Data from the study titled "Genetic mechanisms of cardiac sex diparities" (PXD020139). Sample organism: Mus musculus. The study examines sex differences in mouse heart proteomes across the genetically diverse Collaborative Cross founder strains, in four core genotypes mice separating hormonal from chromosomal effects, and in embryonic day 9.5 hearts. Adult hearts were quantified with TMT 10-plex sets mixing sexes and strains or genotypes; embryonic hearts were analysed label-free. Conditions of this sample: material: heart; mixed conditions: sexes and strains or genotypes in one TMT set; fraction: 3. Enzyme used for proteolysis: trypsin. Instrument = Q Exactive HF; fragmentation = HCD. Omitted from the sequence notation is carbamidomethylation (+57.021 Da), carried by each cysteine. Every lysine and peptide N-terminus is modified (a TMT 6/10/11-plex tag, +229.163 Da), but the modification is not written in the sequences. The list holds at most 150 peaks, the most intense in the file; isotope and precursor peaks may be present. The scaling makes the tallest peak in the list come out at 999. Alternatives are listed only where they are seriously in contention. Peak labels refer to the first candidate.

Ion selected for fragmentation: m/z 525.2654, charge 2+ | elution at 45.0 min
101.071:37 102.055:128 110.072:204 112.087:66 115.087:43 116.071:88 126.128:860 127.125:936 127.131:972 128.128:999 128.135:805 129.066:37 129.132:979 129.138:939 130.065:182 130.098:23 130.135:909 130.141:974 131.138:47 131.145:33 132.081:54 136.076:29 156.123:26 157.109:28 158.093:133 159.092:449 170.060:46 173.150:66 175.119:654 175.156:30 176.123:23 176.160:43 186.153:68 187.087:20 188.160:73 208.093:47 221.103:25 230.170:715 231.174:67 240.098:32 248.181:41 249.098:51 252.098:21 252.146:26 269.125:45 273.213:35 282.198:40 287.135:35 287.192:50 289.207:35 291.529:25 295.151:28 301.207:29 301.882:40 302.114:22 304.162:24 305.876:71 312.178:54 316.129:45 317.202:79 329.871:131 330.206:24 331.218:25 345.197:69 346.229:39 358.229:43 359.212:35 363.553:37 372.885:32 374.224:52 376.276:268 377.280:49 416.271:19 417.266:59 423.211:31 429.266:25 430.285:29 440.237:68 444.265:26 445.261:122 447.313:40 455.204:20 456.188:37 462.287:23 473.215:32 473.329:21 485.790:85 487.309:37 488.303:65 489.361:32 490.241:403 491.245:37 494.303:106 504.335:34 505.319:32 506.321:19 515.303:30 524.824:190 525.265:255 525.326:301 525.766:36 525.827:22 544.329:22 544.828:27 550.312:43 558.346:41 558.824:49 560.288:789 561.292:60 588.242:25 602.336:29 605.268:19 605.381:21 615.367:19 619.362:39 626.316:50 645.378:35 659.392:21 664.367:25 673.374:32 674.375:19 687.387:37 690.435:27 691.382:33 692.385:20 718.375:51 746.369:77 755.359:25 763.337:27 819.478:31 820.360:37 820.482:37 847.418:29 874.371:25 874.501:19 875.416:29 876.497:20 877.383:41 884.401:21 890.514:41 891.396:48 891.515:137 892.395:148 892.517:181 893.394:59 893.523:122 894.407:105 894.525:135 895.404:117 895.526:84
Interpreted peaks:
ion	m/z
y1	175.119
y2	304.162
y3	490.241
y4	605.268
y6	763.337
b1	287.192
b2	374.224
b3	445.261
b4	560.288
b5	746.369
b6	875.416
y1-H2O	157.109
y1-NH3	158.093
y2-NH3	287.135
y3-NH3	473.215
y4-NH3	588.242
a2	346.229
a3	417.266
a5	718.375
a6	847.418
p^2	525.265
imm(E)	102.055
imm(R-NH3)	112.087
imm(W)	159.092
tag ion	230.170
reporter	126.128
reporter	127.125
reporter	127.131
reporter	128.128
reporter	128.135
reporter	129.132
reporter	129.138
reporter	130.135
reporter	130.141
reporter	131.138
reporter	131.145
y1+i	176.123
tag ion+i	231.174
y3+i	491.245
p^2+i	525.766
b4+i	561.292
What it could be:
#1 GSADWER, probability 98%
PTMs: only the fixed ones
Chemical formula: C42[13C]4H69N12[15N]O15
Theoretical neutral mass: 1048.5141 Da
Explained intensity: 69%
Backbone bonds with an ion: 6 of 6
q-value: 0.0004
From protein: Titin (Ttn, A2ASS6)
Position in protein: 19932-19938
Species: Mus musculus
Precursor neutral mass: 1048.516 Da
Stretches of unproven order: none